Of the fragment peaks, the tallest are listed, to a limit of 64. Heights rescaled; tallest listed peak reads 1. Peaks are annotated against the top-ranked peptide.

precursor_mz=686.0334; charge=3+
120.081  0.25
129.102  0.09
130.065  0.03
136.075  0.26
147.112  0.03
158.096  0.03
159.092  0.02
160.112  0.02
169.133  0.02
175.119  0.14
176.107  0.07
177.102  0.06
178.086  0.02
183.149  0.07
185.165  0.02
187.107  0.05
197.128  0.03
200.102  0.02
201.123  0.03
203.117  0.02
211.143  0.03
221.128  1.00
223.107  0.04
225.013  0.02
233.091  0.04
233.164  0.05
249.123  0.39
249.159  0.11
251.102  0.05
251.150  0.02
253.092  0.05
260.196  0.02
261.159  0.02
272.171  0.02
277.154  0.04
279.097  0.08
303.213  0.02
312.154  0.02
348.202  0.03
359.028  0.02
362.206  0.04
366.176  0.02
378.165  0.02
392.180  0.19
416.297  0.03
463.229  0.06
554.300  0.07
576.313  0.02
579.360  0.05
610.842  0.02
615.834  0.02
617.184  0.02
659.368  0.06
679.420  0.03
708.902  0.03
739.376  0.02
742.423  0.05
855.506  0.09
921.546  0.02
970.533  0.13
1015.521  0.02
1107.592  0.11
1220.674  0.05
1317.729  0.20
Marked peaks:
175.119 → y1+
303.213 → y2+
416.297 → y3+
579.360 → y4+
742.423 → y5+
855.506 → y6+
970.533 → y7+
1107.592 → y8+
554.300 → y8++
1220.674 → y9+
610.842 → y9++
1317.729 → y10+
659.368 → y10++
708.902 → y11++
249.123 → b2+
362.206 → b3+
221.128 → a2+
169.133 → internal VP-CO
183.149 → internal PL-CO
197.128 → internal VP
211.143 → internal PL
233.164 → internal FL-CO
249.159 → internal LY-CO
251.102 → internal YD-CO
251.150 → internal LH
253.092 → internal HD
261.159 → internal FL
277.154 → internal LY
279.097 → internal YD
312.154 → internal DVP
348.202 → internal PLH
366.176 → internal LHD
378.165 → internal YDV
392.180 → internal LYD
463.229 → internal PLHD
576.313 → internal PLHDL
739.376 → internal PLHDLY
120.081 → imm F
136.075 → imm Y
ID: TFLYDVPLHDLYYLKR
ID confidence: secure
Elemental formula: C100H146N22O25
Monoisotopic mass: 2055.0829 Da
Intensity explained: 84%
Bond coverage: 13 of 15
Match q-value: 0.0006
From protein: Exported protein (KsCSTR_21230, Q1Q303)
Position in protein: 77-92
Taxon: Kuenenia stuttgartiensis
Precursor neutral mass: 2055.078 Da
Residues whose order the peaks leave open: T1-F2, Y4-D5

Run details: The study covers Candidatus Kuenenia stuttgartensis and Candidatus Brocadia sapporoensis. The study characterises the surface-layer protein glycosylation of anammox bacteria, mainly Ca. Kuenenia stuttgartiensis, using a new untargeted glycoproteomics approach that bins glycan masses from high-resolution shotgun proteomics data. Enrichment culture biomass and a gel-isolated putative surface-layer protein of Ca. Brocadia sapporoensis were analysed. Sample conditions: material: enrichment culture biomass. The peptides come from proteins digested with trypsin. The measurements used Q Exactive as the mass spectrometer and HCD for fragmentation.